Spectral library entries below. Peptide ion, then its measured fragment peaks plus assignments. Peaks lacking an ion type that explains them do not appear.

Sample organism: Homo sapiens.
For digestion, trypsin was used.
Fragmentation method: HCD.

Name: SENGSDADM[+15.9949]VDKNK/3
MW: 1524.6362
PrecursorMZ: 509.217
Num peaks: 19
129.102 21 y1-H2O
147.112 5 y1
172.072 6 internal NG
189.087 100 a2
217.082 57 b2
260.086 6 internal GSD
261.157 8 y2
389.250 10 y3
468.725 7 y8 2+
504.279 17 y4
526.241 20 y9 2+
569.755 7 y10 2+
598.267 36 y11 2+
603.355 7 y5
623.289 20 y12-CH4SO 2+
646.779 8 y12-NH3 2+
655.288 63 y12 2+
750.379 8 y6
1051.479 5 y9
Match confidence: very strong